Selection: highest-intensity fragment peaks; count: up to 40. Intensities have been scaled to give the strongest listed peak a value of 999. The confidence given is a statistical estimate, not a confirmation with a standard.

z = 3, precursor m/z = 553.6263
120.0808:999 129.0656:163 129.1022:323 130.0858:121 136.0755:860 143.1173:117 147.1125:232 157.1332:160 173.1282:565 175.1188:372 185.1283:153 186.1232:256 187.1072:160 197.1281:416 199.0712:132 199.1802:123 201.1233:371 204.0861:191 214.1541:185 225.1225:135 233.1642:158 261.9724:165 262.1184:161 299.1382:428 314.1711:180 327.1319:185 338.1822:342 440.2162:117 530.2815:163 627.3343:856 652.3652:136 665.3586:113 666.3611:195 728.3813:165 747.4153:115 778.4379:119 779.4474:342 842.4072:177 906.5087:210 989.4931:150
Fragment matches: 120.0808: Imm-F | 627.3343: y5 | 175.1188: y1 | 214.1541: a2 | 314.1711: y5++ | 728.3813: y6 | 530.2815: y4 | 989.4931: y8 | 652.3652: b6-H2O | 225.1225: b2-NH3 | 440.2162: b4-H2O
Possible identities:
1. QIESLVFNTPAFHR, 90%
Mods: none
Chemical formula: C76H115N21O21
Calculated mass: 1657.8576 Da
Matched intensity: 33%
Bond coverage: 5 of 13
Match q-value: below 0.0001
Precursor neutral mass: 1657.857 Da
Residues the ladder does not order: Q1-V6, F7-N8, A11-H13

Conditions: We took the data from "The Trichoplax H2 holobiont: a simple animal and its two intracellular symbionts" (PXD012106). Sample from Trichoplax sp. H2. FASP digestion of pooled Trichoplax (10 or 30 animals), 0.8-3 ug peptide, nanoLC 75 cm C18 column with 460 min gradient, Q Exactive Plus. Proteolysis was carried out with trypsin. The spectra were recorded with HCD fragmentation.